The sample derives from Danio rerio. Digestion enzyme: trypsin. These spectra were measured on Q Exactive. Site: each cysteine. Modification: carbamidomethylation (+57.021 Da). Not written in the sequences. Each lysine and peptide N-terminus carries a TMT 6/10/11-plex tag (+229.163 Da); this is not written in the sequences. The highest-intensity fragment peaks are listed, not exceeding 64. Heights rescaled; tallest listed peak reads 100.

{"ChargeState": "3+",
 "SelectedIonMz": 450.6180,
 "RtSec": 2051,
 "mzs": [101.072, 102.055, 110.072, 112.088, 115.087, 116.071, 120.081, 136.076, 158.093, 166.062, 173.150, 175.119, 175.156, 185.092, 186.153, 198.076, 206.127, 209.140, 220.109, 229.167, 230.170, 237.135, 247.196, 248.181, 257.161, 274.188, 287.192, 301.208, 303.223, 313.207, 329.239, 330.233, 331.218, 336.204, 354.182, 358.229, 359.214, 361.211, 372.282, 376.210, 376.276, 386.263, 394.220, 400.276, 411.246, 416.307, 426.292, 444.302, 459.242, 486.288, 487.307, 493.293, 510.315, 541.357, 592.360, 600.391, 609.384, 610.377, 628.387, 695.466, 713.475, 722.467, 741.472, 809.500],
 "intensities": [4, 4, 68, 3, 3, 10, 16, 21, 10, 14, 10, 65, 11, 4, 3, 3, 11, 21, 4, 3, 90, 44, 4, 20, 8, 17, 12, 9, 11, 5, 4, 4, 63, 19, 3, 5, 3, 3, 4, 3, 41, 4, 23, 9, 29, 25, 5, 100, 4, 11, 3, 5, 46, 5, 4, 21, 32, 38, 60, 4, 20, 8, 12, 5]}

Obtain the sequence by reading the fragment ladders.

With m/z 450.6180 and charge 3+, the precursor has a neutral mass of 1348.832 Da.

For the y series, read from the C-terminus and start from water plus a proton (19.018):
y1 175.119: +156.101 = R
y2 274.188: +99.069 = V
y3 411.246: +137.058 = H
y4 510.315: +99.069 = V
y5 609.384: +99.069 = V
y6 722.467: +113.083 = L/I
y7 809.500: +87.033 = S
End of the y ladder to MH+: 540.34 = residues not identified by this step

For the b series, read from the N-terminus and start from a proton (1.007):
b1 331.218: +330.211 = T with the terminal +229.16
b2 444.302: +113.084 = L/I
b3 541.357: +97.055 = P
b4 628.387: +87.030 = S
b5 741.472: +113.085 = L/I

Match = TLPSLVVHVR, mass (calc.) = 1348.839 Da. The masses do not tell L from I, so that choice is not read from the ladders.

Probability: 99%
Peak identities: 444.302: b2 | 230.170: intact tag | 110.072: imm H | 175.119: y1 | 331.218: b1 | 628.387: b4 | 510.315: y4 | 237.135: VH internal | 610.377: b4-H2O | 609.384: y5 | 411.246: y3 | 416.307: a2 | 394.220: y3-NH3 | 209.140: VH-CO internal | 600.391: a4 | 713.475: a5 | 336.204: VVH internal | 274.188: y2 | 741.472: b5 | 303.223: a1 | 206.127: y3++ | 158.093: y1-NH3 | 257.161: y2-NH3 | 722.467: y6 | 809.500: y7 | 426.292: b2-H2O | 541.357: b3 | 493.293: y4-NH3 | 592.360: y5-NH3 | 185.092: PS internal | 112.088: imm R-NH3